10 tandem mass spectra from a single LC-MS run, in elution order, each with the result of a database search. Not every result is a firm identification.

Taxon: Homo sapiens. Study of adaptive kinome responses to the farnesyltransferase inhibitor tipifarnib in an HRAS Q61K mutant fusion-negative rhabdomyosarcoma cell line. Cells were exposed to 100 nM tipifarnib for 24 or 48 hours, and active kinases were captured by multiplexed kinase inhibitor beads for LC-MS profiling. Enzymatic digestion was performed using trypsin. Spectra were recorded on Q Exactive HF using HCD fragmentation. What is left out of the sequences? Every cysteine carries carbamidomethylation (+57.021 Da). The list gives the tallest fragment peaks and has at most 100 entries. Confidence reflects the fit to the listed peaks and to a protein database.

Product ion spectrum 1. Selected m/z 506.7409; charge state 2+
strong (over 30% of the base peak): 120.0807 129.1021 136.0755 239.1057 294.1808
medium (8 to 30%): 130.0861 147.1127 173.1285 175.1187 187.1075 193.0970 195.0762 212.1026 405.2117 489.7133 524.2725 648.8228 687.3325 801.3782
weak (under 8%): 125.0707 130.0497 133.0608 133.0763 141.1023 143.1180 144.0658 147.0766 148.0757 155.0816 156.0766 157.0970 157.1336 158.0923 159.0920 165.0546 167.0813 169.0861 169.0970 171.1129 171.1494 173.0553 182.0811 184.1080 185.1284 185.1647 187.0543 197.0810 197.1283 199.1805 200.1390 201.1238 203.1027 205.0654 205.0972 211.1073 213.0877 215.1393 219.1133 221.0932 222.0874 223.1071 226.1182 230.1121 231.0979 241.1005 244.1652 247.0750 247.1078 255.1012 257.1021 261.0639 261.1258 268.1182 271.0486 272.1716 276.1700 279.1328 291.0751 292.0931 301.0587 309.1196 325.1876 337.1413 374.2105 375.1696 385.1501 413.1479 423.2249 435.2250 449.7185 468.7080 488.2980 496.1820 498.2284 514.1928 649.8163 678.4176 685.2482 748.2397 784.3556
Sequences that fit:
1. NPNYTEFK | 0.99
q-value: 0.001
Fragment assignments: y1 = 147.1127; y2 = 294.1808; y3 = 423.2249; y4 = 524.2725; y5 = 687.3325; y6 = 801.3782; y7++ = 449.7185; b2 = 212.1026; y1-H2O = 129.1021; y1-NH3 = 130.0861; y2-H2O = 276.1700; y3-H2O = 405.2117; y6-NH3 = 784.3556; b2-NH3 = 195.0762; b3-NH3 = 309.1196; a2 = 184.1080; precursor-NH3++ = 498.2284; imm F = 120.0807; imm Y = 136.0755

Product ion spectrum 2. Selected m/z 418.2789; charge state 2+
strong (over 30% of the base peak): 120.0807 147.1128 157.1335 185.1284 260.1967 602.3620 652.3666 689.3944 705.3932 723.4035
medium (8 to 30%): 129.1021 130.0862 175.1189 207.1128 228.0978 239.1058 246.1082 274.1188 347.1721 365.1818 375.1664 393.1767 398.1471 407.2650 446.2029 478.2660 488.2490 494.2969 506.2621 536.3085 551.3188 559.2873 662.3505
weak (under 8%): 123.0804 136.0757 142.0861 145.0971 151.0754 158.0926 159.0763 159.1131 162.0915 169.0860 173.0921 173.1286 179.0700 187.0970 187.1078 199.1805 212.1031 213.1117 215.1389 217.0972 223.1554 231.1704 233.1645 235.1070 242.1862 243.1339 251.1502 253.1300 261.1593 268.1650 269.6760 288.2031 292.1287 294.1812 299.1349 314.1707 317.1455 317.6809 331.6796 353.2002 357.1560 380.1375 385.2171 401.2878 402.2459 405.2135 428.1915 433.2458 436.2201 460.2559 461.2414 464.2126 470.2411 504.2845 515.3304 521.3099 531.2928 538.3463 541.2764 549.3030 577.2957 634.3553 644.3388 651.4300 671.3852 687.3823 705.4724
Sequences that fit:
1. ALLHIIR | 0.45
Fragment assignments: y1 = 175.1189; y2 = 288.2031; y3 = 401.2878; y4 = 538.3463; y4++ = 269.6760; y5 = 651.4300; b2 = 185.1284; y1-NH3 = 158.0926; a2 = 157.1335

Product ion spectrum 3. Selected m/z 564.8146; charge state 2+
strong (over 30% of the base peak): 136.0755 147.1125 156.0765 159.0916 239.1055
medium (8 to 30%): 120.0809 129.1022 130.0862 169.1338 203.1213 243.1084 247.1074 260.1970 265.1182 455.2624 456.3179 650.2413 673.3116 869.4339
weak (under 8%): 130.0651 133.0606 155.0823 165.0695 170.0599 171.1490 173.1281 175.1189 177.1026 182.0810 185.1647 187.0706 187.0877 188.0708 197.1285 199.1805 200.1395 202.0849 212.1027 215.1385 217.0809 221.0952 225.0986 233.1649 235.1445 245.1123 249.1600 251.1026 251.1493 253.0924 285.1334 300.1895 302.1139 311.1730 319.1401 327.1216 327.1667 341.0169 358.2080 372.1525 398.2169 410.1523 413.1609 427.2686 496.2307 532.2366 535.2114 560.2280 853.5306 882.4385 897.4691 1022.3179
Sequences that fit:
1. M[+15.9949]QHFLPVLK | 0.99
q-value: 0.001
Fragment assignments: y1 = 147.1125; y2 = 260.1970; y4 = 456.3179; y7 = 853.5306; y7++ = 427.2686; b3 = 413.1609; b4 = 560.2280; b5 = 673.3116; b7 = 869.4339; y1-H2O = 129.1022; y1-NH3 = 130.0862; b2-CH4SO = 212.1027; b4-CH4SO = 496.2307; a4 = 532.2366; int(HFL) = 398.2169; imm F = 120.0809

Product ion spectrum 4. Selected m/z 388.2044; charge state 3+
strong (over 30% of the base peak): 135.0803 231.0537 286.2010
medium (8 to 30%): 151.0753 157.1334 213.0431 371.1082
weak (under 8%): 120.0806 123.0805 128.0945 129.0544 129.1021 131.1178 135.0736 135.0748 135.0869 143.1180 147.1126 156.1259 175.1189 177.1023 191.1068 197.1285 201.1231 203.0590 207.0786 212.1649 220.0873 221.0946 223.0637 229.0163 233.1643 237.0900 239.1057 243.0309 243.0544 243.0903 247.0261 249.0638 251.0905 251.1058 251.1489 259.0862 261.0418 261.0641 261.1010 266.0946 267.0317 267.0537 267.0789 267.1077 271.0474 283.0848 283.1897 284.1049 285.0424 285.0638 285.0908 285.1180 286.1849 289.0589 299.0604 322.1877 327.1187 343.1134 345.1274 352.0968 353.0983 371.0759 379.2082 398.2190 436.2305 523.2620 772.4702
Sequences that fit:
1. LHFLESGGFR | 0.70
Fragment assignments: y1 = 175.1189; y2 = 322.1877; y3 = 379.2082; y4 = 436.2305; y5 = 523.2620; b2 = 251.1489; b3 = 398.2190; imm F = 120.0806

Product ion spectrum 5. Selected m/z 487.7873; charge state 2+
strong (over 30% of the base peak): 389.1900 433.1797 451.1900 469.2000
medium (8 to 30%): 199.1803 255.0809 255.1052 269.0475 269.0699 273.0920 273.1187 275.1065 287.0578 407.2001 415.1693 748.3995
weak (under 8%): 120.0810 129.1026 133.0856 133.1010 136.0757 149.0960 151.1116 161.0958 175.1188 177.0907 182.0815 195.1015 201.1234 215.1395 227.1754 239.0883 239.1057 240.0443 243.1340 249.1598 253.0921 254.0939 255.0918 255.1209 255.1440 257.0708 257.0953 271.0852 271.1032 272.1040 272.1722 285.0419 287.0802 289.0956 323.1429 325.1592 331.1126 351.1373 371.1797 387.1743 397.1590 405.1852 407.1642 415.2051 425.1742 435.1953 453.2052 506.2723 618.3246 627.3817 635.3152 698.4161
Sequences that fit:
1. LILEYAPR | 0.60
Fragment assignments: y1 = 175.1188; y2 = 272.1722; y4 = 506.2723; y5 = 635.3152; y6 = 748.3995; b2 = 227.1754; y2-NH3 = 255.1440; a2 = 199.1803; imm Y = 136.0757

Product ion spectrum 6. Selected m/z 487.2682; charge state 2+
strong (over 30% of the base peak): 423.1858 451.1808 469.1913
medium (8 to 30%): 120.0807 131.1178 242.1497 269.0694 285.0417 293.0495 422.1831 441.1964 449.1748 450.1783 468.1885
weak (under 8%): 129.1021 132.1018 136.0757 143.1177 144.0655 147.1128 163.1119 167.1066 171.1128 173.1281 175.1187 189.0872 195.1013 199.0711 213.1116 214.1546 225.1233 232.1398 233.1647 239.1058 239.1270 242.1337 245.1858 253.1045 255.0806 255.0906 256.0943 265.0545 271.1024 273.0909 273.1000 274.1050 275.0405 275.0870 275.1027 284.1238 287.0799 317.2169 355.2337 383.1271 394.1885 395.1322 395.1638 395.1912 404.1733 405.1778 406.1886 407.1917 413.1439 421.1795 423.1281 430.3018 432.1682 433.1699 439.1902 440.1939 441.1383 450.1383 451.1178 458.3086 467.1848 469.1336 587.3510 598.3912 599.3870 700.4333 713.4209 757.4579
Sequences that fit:
1. DTGLELLGR | 0.80
Fragment assignments: y1 = 175.1187; y2 = 232.1398; y4 = 458.3086; y5 = 587.3510; y6 = 700.4333; y7 = 757.4579; b3 = 274.1050; b2-H2O = 199.0711; b3-H2O = 256.0943; a2 = 189.0872

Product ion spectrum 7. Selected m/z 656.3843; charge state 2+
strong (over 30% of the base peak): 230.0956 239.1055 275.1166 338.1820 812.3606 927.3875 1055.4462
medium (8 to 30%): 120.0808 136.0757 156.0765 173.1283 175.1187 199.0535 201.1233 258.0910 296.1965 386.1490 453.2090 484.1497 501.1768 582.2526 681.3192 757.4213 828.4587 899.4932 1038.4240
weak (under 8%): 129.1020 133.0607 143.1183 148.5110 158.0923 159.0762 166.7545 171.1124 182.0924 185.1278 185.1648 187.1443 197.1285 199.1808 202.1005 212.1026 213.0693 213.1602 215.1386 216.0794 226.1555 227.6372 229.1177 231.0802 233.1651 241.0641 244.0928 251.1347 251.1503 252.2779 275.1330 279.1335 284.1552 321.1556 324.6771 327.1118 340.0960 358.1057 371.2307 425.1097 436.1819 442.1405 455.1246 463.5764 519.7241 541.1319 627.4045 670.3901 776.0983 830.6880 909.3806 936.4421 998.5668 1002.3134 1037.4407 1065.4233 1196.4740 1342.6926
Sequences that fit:
1. LSLVAASPTLSPR | 0.85
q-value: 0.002
Fragment assignments: y1 = 175.1187; y6 = 670.3901; y7 = 757.4213; y8 = 828.4587; y9 = 899.4932; y10 = 998.5668; b2 = 201.1233; y1-NH3 = 158.0923; b3-H2O = 296.1965; a2 = 173.1283

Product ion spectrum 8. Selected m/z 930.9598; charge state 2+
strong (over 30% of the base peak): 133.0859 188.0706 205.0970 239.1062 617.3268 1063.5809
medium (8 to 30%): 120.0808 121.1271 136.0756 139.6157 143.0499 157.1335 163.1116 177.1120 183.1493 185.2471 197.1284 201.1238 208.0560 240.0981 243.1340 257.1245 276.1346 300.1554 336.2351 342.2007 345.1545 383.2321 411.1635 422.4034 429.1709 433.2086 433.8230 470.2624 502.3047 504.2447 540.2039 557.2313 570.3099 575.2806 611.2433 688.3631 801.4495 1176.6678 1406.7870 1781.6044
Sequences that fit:
1. LADFGLAIEVQGDQQAW | 0.90
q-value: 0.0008
Fragment assignments: y1 = 205.0970; y2 = 276.1346; b3 = 300.1554; b5 = 504.2447; b6 = 617.3268; b7 = 688.3631; b8 = 801.4495; a2 = 157.1335; int(IEV) = 342.2007; int(QGDQ) = 429.1709; int(DFGL) = 433.2086; int(IEVQ) = 470.2624; imm F = 120.0808

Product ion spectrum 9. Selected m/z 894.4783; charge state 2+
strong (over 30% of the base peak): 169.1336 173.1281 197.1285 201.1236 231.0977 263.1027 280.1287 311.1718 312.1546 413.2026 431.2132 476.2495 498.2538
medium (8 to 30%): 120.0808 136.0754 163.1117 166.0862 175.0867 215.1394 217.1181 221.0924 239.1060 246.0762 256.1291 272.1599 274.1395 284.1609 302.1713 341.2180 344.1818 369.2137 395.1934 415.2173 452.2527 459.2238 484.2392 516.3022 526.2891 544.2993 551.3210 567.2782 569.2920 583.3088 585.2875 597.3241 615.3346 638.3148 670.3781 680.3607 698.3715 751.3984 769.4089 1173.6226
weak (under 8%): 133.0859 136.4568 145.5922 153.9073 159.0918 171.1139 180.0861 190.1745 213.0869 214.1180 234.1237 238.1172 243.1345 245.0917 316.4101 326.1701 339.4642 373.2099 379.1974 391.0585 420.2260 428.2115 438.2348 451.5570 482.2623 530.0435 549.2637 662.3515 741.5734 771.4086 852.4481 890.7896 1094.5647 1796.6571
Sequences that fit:
1. SITEIAPTGIESLPVNF | 0.99
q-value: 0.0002
Fragment assignments: y1 = 166.0862; y2 = 280.1287; y3 = 379.1974; y4 = 476.2495; y11 = 1173.6226; b2 = 201.1236; b3 = 302.1713; b4 = 431.2132; b5 = 544.2993; b6 = 615.3346; y2-NH3 = 263.1027; y4-NH3 = 459.2238; b3-H2O = 284.1609; b4-H2O = 413.2026; b5-H2O = 526.2891; b6-H2O = 597.3241; b9-H2O = 852.4481; b11-H2O = 1094.5647; a2 = 173.1281; a5 = 516.3022; int(PTG-H2O) = 238.1172; int(PTG) = 256.1291; int(TGI) = 272.1599; int(PVN) = 311.1718; int(ITE-H2O) = 326.1701; int(ITE) = 344.1818; int(PTGI) = 369.2137; int(TEIA) = 415.2173; int(PTGIE) = 498.2538; int(PTGIES) = 585.2875; imm F = 120.0808

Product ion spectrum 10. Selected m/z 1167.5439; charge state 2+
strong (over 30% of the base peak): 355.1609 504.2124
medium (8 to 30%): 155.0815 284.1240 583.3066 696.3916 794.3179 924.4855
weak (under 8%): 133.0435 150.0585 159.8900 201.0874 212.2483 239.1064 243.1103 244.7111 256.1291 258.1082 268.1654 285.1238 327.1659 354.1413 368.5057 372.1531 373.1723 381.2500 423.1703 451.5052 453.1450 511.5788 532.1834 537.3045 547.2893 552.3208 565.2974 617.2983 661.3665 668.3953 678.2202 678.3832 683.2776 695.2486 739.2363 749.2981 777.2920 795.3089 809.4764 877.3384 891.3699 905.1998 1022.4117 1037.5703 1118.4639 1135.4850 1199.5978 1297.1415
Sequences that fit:
1. VYCENQPMLPIGLSDIPGEAM | 0.90
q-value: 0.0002
Fragment assignments: y1 = 150.0585; y5 = 504.2124; y6 = 617.2983; y12 = 1199.5978; b3 = 423.1703; b6 = 794.3179; b7 = 891.3699; b8 = 1022.4117; b9 = 1135.4850; b6-NH3 = 777.2920; b9-NH3 = 1118.4639; int(GEA) = 258.1082; int(PIG) = 268.1654; int(PGE) = 284.1240; int(ENQ-H2O) = 354.1413; int(PGEA) = 355.1609; int(ENQ) = 372.1531; int(GLSD) = 373.1723; int(LPIG) = 381.2500; int(YCE) = 453.1450; int(CENQ) = 532.1834; int(PMLPI) = 552.3208; int(PIGLSD) = 583.3066; imm C(cam) = 133.0435